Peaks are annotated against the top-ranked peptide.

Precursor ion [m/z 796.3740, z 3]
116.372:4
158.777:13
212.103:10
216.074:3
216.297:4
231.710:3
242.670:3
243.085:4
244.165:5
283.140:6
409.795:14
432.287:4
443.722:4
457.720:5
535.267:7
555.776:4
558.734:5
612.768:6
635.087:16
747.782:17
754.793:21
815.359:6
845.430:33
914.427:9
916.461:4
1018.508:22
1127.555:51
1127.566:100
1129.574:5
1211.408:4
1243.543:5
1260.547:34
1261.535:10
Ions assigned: 244.165: y2 +PK, 845.430: y8, 916.461: y9 +A, 1127.566: y11 +PN, 815.359: b7, 914.427: b8 +V, 457.720: b8++, 1260.547: b12, 555.776: y11-NH3++, 212.103: int(PN), 283.140: int(PNA)
Suggested sequence: ANRTEENVSDGSPNAGSVEQTPK
Probability: 0.90
Other contenders: none found
Mods: none
Molecular formula: C95H155N31O41
Intensity explained: 49%
Bonds covered: 6 of 22
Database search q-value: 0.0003
From protein: Cyclin-dependent kinase inhibitor 1B (CDKN1B, P46527)
Protein positions: 167-189
Observed mass: 2386.100 Da

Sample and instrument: This one is from Homo sapiens. DSP-crosslinked HCT116 lysates; antibody pull-down on protein G magnetic beads, on-column trypsin digestion, C18 StageTips; 50 cm PepMap column, 140 min gradient, Q Exactive Plus, data-dependent top-10 HCD; MaxQuant/Andromeda peak lists. Enzyme used for proteolysis: trypsin. Mass spectrometer: Q Exactive Plus. Charge deconvolution was applied to those fragments whose charge was readable.